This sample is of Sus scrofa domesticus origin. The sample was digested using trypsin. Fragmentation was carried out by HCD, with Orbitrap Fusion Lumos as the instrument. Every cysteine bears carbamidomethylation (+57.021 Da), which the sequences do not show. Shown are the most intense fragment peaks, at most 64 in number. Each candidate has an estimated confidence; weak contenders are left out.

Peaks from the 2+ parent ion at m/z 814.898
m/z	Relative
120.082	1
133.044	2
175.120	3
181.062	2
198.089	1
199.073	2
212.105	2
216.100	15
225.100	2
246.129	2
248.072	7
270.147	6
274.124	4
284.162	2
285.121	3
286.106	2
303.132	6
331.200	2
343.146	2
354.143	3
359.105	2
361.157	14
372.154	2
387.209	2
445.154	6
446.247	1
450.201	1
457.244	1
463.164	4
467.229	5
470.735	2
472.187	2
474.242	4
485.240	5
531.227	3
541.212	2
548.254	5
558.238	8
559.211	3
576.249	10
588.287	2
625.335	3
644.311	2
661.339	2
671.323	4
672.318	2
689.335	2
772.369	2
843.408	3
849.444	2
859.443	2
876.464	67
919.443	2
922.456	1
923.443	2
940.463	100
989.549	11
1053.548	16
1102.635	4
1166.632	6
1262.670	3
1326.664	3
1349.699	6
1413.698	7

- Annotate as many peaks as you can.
  175.120 → y1 +R
625.335 → y5
772.369 → y6 +M(+15.99)
843.408 → y7 +A
940.463 → y8 +P
470.735 → y8(2+)
1053.548 → y9 +I
1166.632 → y10 +L
1326.664 → y11 +C
1413.698 → y12 +S
216.100 → b2 +SQ
303.132 → b3 +S
463.164 → b4 +C
576.249 → b5 +L
689.335 → b6 +I
876.464 → y8-CH4SO
922.456 → y8-H2O
923.443 → y8-NH3
989.549 → y9-CH4SO
1102.635 → y10-CH4SO
1262.670 → y11-CH4SO
1349.699 → y12-CH4SO
198.089 → b2-H2O
199.073 → b2-NH3
285.121 → b3-H2O
286.106 → b3-NH3
445.154 → b4-H2O
558.238 → b5-H2O
671.323 → b6-H2O
548.254 → a5
661.339 → a6
246.129 → CL-CO internal
248.072 → SC internal
274.124 → CL internal
343.146 → SCL-H2O internal
361.157 → SCL internal
387.209 → CLI internal
474.242 → SCLI internal
133.044 → immonium C(cam)

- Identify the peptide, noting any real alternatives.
  SQSCLIPAM(+15.99)SSYLR
Conf.: 99%

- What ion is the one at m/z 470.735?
  Peak m/z 470.735 -> y8(2+): the last 8 residues (PAMSSYLR), charge 2+.

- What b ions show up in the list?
  b2, b3, b4, b5 and b6.

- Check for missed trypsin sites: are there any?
  No.